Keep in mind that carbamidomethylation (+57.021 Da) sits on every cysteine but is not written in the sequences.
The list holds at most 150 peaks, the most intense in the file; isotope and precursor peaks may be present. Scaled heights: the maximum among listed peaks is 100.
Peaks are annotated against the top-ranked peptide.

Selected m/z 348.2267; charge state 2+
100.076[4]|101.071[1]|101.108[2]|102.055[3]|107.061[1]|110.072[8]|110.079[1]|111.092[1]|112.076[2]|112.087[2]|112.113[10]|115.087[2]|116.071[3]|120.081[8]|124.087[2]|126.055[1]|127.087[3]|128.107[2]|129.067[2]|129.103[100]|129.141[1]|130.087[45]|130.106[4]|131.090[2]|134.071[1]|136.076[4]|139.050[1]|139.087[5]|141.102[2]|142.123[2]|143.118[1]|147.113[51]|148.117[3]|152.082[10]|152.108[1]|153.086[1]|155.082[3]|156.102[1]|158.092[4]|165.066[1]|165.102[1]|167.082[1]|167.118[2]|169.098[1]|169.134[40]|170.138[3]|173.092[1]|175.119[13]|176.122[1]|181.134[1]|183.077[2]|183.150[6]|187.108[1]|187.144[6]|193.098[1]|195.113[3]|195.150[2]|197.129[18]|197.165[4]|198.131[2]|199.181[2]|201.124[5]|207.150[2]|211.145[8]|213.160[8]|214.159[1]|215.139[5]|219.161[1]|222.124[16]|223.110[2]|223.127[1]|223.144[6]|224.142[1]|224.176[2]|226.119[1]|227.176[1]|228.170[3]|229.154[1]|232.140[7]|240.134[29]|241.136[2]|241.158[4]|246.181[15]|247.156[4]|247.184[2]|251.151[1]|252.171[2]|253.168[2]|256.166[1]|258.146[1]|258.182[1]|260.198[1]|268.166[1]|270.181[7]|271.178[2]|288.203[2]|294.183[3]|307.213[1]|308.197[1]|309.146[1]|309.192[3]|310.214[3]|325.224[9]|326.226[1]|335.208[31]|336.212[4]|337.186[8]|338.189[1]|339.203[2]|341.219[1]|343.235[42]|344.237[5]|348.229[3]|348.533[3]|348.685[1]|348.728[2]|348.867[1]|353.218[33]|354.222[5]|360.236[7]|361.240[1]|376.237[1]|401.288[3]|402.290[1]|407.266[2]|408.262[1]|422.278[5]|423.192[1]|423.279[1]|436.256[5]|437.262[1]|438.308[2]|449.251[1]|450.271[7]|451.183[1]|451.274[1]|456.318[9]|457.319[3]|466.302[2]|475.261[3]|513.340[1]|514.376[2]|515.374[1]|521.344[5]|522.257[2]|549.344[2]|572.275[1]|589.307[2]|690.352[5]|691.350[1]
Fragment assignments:
y1-H2O 129.10
y1 147.11
y1-NH3 130.09
b3 240.13
b3-H2O 222.12
y2 246.18
y4 456.32
b4 337.19
b5 450.27
a5 422.28
a6 521.34
y1-H2O isotope 130.11
parent 2+ 348.23
a4 309.19
int. VPL 310.21
y1 isotope 148.12
y4 isotope 457.32
y2-H2O 228.17
b3 isotope 241.14
b6 549.34
y1-NH3 isotope 131.09
y2 isotope 247.18
parent 2+ isotope 348.73
imm(K) 101.11
y4-H2O 438.31
b5 isotope 451.27
a5 isotope 423.28
b4 isotope 338.19
b3-H2O isotope 223.13
y2-NH3 229.15
Proposed sequence: [Delta:H(2)C(2)]-GGVPLVK
ID confidence: 0.75
Close rivals: anything else (confidence 0.25)
Neutral mass: 694.439 Da

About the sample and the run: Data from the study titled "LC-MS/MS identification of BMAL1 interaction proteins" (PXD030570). Sample from Homo sapiens. The peptides result from digestion with trypsin. Instrument: Q Exactive (fragmentation by HCD).